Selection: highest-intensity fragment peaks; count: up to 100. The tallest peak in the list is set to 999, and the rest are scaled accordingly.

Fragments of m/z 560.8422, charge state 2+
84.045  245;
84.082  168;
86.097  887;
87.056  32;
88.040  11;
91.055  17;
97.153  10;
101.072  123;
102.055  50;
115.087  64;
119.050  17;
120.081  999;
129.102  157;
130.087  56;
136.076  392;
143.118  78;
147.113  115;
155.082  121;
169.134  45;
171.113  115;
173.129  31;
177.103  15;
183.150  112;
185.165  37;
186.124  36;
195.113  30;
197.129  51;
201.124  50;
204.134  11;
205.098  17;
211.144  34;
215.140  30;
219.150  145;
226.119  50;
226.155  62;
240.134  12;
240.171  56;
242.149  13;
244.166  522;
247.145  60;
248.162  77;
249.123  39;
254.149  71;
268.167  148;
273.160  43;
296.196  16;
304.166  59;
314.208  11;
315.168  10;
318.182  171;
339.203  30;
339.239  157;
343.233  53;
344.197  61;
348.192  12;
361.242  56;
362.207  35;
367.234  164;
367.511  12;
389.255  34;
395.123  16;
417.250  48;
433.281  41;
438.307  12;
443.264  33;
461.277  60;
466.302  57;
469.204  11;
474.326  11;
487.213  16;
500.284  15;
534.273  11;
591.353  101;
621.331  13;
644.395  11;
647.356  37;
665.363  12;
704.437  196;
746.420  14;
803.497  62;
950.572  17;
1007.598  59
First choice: LGFVLTFVPK
Probability correct: 99%
Modified residues: none; Elemental formula: C57H89N11O12; Theoretical neutral mass: 1119.6692 Da; Cleavages seen: 8 of 9; Protein: Glutathione-dependent formaldehyde-activating, GFA (Pden_2253, A1B4A1); Protein's organism: Paracoccus denitrificans
Interpreted peaks:
m/z 84.08: K-NH3 immonium
m/z 86.10: L/I immonium
m/z 120.08: F immonium
m/z 129.10: y(1)-H2O+
m/z 130.09: y(1)-NH3+
m/z 143.12: a(2)+
m/z 147.11: y(1)+
m/z 169.13: internal VP-CO
m/z 171.11: b(2)+
m/z 177.10: internal GF-CO
m/z 197.13: internal VP
m/z 205.10: internal GF
m/z 215.14: internal LT
m/z 219.15: internal FV-CO
m/z 226.16: y(2)-H2O+
m/z 244.17: y(2)+
m/z 247.15: internal FV
m/z 249.12: internal TF
m/z 296.20: internal VLT-H2O
m/z 304.17: internal GFV
m/z 314.21: internal VLT
m/z 318.18: b(3)+
m/z 343.23: y(3)+
m/z 344.20: internal FVP
m/z 348.19: internal TFV
m/z 362.21: internal LTF
m/z 389.26: a(4)+
m/z 417.25: b(4)+
m/z 461.28: internal FVLT
m/z 591.35: y(5)+
m/z 704.44: y(6)+
m/z 803.50: y(7)+
m/z 950.57: y(8)+
m/z 1007.60: y(9)+

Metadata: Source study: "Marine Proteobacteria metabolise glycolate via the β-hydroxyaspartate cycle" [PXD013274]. The origin of the sample is Paracoccus denitrificans PD1222. Recorded for this sample: strain: PD1222; material: cells; time: mid-exponential phase; extract: SDS lysate, tryptic peptides (SP3). Peptides were generated by digestion with trypsin. Spectrometer: Q Exactive.